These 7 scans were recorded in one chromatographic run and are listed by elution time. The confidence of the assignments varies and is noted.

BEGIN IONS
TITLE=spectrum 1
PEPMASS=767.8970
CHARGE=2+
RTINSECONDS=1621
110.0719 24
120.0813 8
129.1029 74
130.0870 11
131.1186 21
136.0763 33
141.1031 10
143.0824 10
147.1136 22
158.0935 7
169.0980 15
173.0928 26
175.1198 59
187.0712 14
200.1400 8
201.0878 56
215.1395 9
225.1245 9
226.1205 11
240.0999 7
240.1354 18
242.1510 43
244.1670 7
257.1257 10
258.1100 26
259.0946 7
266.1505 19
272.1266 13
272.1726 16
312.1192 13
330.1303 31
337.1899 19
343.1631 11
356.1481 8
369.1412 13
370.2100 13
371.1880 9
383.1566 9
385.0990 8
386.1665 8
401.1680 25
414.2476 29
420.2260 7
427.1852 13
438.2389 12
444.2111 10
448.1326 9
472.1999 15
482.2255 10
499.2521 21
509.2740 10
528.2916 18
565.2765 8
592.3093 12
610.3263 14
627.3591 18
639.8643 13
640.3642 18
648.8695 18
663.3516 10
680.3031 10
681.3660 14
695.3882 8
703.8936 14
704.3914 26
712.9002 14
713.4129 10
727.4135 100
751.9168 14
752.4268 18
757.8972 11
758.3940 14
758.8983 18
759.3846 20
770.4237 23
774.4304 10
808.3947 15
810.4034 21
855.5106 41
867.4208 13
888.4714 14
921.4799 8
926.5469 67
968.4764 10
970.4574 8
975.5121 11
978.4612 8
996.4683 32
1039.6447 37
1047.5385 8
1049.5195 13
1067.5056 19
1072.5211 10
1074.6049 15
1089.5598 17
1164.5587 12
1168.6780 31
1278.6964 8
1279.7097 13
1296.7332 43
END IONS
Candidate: EKLDQLKDEFNR
Match probability: 60%
Not ruled out: EKLDQIKDEFNR (25%)
Labelled peaks (first sequence):
ion	m/z
y1	175.1198
p-NH3 2+	759.3846
b2-H2O	240.1354
p-H2O 2+	758.8983
y6	808.3947
y8	1049.5195
y9	1164.5587
y5	680.3031
immonium F	120.0813
y4	565.2765
y7	921.4799
y1-NH3	158.0935

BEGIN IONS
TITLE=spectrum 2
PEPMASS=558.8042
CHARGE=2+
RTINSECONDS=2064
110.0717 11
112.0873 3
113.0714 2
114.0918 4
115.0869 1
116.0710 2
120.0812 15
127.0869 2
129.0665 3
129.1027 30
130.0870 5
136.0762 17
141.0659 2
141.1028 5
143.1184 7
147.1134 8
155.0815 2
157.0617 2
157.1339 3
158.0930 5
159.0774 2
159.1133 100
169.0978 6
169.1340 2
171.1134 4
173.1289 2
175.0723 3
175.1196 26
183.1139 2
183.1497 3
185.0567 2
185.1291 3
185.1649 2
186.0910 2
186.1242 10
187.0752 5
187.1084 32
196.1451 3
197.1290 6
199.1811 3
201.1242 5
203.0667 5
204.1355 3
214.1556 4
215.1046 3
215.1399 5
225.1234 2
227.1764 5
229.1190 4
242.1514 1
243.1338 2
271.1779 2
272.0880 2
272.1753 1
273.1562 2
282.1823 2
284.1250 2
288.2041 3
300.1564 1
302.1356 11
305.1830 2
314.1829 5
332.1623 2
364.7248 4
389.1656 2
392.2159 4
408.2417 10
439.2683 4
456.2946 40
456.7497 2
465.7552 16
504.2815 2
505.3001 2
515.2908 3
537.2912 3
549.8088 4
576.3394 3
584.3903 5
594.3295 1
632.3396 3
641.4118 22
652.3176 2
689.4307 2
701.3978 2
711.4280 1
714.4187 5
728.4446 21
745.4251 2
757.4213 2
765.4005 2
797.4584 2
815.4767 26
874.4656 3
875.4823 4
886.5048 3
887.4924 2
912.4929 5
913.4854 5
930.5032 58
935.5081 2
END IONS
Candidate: VSDSIGVVQGR
Match probability: 98%
Labelled peaks:
ion	m/z
a2	159.1133
y9	930.5032
b2	187.1084
y8	815.4767
y1	175.1196
y7	728.4446
y9 2+	465.7552
b3	302.1356
y8 2+	408.2417
IG-CO internal	143.1184
b2-H2O	169.0978
SI internal	201.1242
y9-NH3	913.4854
y9-H2O	912.4929
y1-NH3	158.0930
SD internal	203.0667
IG internal	171.1134
y7 2+	364.7248
SD-CO internal	175.0723
immonium R-NH3	112.0873
y9-H2O 2+	456.7497
y8-H2O	797.4584
SI-CO internal	173.1289
SD-H2O internal	185.0567
b3-H2O	284.1250
b4	389.1656
SI-H2O internal	183.1139

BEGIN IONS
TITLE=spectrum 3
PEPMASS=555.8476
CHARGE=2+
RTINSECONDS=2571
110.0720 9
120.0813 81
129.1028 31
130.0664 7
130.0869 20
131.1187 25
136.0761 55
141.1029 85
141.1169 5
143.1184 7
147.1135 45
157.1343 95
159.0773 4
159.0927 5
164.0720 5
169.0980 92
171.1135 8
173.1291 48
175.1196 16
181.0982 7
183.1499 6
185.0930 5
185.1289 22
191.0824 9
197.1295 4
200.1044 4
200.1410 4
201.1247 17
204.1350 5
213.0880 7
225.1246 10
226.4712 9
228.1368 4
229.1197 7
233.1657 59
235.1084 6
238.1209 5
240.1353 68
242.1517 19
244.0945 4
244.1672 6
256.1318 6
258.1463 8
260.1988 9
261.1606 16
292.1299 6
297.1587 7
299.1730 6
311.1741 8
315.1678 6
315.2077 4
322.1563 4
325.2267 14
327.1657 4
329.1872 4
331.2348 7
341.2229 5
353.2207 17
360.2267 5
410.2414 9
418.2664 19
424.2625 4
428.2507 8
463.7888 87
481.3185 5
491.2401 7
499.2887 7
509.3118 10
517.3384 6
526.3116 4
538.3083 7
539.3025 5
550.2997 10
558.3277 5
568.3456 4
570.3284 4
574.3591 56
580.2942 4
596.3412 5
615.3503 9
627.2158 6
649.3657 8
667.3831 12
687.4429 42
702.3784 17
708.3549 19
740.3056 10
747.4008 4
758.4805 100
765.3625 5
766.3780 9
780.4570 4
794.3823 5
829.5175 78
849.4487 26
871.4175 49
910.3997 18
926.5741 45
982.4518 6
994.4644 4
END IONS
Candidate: AIPAALGVSAIK
Match probability: 99%
Labelled peaks:
ion	m/z
y8	758.4805
a2	157.1343
y10 2+	463.7888
y9	829.5175
PAA internal	240.1353
y6	574.3591
y10	926.5741
y1	147.1135
y7	687.4429
y1-H2O	129.1028
b2	185.1289
y1-NH3	130.0869
y4	418.2664
ALG internal	242.1517
b4	353.2207
a4	325.2267
PAALGV internal	509.3118
PAALG internal	410.2414
y2	260.1988
VSA internal	258.1463
y3	331.2348
GVSA internal	315.1678
y5	517.3384
b9	780.4570
b5	424.2625

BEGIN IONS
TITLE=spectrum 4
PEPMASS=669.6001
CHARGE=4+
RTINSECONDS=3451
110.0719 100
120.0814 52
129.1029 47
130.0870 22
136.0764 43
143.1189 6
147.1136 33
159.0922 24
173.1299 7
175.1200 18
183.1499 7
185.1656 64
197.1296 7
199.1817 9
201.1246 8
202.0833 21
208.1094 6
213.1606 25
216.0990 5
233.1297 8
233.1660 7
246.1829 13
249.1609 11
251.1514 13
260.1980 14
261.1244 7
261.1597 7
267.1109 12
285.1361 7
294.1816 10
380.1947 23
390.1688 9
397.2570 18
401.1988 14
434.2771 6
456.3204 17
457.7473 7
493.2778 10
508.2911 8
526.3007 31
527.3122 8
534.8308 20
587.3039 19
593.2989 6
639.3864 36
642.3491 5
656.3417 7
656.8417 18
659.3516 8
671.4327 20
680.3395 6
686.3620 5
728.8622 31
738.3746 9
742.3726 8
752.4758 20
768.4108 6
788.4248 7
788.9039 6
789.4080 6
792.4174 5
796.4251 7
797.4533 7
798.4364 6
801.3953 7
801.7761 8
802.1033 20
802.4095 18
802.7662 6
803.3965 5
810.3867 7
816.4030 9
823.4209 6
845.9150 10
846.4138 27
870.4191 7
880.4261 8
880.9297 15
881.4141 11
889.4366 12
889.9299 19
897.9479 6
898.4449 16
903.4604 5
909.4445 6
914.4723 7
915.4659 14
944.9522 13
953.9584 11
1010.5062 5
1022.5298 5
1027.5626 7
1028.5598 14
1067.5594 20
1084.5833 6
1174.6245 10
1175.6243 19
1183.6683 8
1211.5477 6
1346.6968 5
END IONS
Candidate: QPLIHDDLLFHYTDSQLIEHLK
Match probability: 90%
Labelled peaks:
ion	m/z
immonium H	110.0719
immonium F	120.0814
y1-H2O	129.1029
immonium Y	136.0764
y5	639.3864
y1	147.1136
y4	526.3007
b14-NH3 2+	846.4138
IEH internal	380.1947
y1-NH3	130.0870
y6	752.4758
b15-NH3 2+	889.9299
b10-NH3	1175.6243
b11-NH3 2+	656.8417
y3	397.2570
b15 2+	898.4449
b8-NH3	915.4659
b7-H2O 2+	401.1988
y2	260.1980
IH internal	251.1514
b15-H2O 2+	889.4366
EH internal	267.1109
b16-NH3 2+	953.9584
b14-H2O 2+	845.9150
y7 3+	294.1816
b10-H2O	1174.6245
LIEH internal	493.2778
b12-NH3 2+	738.3746
y4-H2O	508.2911
LF-CO internal	233.1660
FH internal	285.1361
b11-H2O 2+	656.3417
LF internal	261.1597
b9-H2O	1027.5626
b7-H2O	801.3953
b8-H2O	914.4723
b8-H2O 2+	457.7473
b2-H2O	208.1094
b13-NH3 2+ 13C	789.4080
b4-H2O	434.2771
b13-NH3 2+	788.9039
b6-H2O	686.3620
b17-NH3 2+	1010.5062
SQ internal	216.0990
y11	1346.6968

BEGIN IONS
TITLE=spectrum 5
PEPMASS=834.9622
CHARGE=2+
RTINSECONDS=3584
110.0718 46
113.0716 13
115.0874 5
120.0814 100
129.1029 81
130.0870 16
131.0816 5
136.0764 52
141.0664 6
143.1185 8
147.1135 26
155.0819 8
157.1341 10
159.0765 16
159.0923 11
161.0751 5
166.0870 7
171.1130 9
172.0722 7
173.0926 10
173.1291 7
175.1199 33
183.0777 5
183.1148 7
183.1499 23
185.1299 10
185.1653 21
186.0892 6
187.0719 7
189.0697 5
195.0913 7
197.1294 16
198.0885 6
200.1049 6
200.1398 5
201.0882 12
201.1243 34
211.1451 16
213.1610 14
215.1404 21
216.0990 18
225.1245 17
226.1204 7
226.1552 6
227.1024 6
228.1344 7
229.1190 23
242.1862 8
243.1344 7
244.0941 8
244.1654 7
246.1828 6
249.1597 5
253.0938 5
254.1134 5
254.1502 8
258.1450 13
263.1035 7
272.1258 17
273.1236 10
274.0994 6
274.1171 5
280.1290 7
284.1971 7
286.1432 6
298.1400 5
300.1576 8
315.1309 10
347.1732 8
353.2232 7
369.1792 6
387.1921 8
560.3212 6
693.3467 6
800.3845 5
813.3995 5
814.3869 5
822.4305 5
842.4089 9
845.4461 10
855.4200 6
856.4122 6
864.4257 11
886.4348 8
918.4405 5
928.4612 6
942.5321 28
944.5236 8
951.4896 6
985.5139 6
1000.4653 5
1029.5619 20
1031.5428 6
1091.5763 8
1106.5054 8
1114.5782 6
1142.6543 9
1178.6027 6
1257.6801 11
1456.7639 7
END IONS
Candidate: VIAQDLSPESLLVER
Match probability: 60%
Not ruled out: VIAQDLSPESILVER (25%)
Labelled peaks (first sequence):
ion	m/z
y1	175.1199
y8	942.5321
a2	185.1653
y9	1029.5619
b2	213.1610
y11	1257.6801
y10	1142.6543
b3	284.1971
y13	1456.7639

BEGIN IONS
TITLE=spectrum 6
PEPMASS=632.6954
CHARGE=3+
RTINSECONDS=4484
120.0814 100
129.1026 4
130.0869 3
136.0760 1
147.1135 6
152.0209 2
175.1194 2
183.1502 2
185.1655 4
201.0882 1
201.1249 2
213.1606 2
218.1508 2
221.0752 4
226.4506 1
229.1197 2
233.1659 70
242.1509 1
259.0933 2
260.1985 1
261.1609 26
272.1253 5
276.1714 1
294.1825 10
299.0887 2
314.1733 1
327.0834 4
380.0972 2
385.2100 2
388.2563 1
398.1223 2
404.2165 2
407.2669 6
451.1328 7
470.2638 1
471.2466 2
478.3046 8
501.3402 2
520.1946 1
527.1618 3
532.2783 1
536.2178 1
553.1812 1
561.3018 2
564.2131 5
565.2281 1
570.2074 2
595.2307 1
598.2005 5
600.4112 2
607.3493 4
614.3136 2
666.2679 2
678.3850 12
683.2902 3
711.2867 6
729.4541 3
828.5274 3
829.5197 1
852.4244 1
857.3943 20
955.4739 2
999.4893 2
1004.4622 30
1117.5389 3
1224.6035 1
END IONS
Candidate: LVEEIAGNELVEVLQIK
Match probability: 90%
Labelled peaks:
ion	m/z
y1	147.1135
y1-H2O	129.1026
a2	185.1655
y6	729.4541
y7	828.5274
y1-NH3	130.0869
b2	213.1606
y5	600.4112
y4	501.3402
b9	955.4739
b4	471.2466
y2	260.1985
y3	388.2563

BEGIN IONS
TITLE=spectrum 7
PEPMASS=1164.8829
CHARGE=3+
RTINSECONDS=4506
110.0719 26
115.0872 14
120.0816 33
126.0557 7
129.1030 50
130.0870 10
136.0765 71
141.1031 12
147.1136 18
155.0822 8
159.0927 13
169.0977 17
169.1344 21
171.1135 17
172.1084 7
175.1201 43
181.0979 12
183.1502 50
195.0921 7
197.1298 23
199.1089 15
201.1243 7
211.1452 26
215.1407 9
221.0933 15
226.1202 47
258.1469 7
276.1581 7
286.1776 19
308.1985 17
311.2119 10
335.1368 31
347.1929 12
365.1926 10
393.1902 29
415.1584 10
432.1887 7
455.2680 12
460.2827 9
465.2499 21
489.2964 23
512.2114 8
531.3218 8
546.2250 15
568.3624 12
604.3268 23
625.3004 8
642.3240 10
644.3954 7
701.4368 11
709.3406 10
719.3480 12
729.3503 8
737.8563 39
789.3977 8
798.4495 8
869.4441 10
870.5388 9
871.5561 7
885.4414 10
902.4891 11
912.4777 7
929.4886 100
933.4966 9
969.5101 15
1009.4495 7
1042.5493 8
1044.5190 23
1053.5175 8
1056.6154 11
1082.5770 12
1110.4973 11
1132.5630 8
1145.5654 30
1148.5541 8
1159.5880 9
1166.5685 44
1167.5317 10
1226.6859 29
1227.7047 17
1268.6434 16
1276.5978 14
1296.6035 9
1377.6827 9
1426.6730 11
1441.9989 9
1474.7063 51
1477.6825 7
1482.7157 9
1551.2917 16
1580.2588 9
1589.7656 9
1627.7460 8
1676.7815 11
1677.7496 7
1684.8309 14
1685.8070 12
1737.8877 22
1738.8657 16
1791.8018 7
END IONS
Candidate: YGNPPIFITENGIADVDSDPTMTDPLDDWKR
Match probability: 99%
Labelled peaks:
ion	m/z
y7	929.4886
immonium Y	136.0765
y12	1474.7063
PI-CO internal	183.1502
y1	175.1201
y12 2+	737.8563
immonium F	120.0816
b3	335.1368
y9	1145.5654
PI internal	211.1452
IT-H2O internal	197.1298
y8	1044.5190
y3	489.2964
y4	604.3268
y7 2+	465.2499
PPI internal	308.1985
GI internal	171.1135
b2	221.0933
PTMTD internal	546.2250
PT internal	199.1089
b16-NH3	1684.8309
y10	1276.5978
immonium W	159.0927
PPIF internal	455.2680
y5	719.3480
PT-H2O internal	181.0979
y14	1676.7815
b8	902.4891
b8-NH3	885.4414
b4-NH3	415.1584
b6	642.3240
y26 2+	1482.7157
IT internal	215.1407
y13	1589.7656
y28 3+	1053.5175
b7	789.3977
b10	1132.5630
b5-NH3	512.2114
b6-NH3	625.3004
y12-NH3 2+	729.3503
y15	1791.8018
y7-NH3	912.4777
b4	432.1887

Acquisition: The proteins were cleaved with trypsin. Fragmentation mode: HCD.